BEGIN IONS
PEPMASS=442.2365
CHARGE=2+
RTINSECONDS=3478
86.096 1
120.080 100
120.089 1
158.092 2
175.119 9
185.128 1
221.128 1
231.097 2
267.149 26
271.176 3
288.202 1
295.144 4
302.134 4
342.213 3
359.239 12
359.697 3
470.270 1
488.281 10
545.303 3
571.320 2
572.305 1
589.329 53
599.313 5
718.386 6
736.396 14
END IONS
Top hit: FFTEALR - very strong
Modified residues: none; Calculated mass: 882.4600 Da; Precursor mass error: -1.7 ppm; Matched intensity: 96%; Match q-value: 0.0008; Protein match: Sterol 14-demethylase (CYP51G1, Q9SAA9); Location: 136-142; Species: Arabidopsis thaliana; Observed mass: 882.458 Da; Residues the ladder does not order: none
Matched peaks: 86.096 -> Imm-L/I | 120.080 -> Imm-F | 158.092 -> y1-NH3 | 175.119 -> y1 | 185.128 -> int. AL | 231.097 -> int. TE | 267.149 -> a2 | 271.176 -> y2-NH3 | 288.202 -> y2 | 295.144 -> b2 | 302.134 -> int. TEA | 342.213 -> y3-NH3 | 359.239 -> y3 | 359.697 -> y6-H2O++ | 470.270 -> y4-H2O | 488.281 -> y4 | 571.320 -> y5-H2O | 572.305 -> y5-NH3 | 589.329 -> y5 | 718.386 -> y6-H2O | 736.396 -> y6

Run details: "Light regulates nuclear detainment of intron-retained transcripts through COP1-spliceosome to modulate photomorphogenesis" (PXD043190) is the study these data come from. The sample comes from Arabidopsis thaliana. Experimental condition: genotype: DCS2 overexpression (YFP tag); treatment: immunoprecipitation bait DCS2 (YFP tag). Protease used: trypsin. Data were collected with HCD fragmentation on Orbitrap Fusion.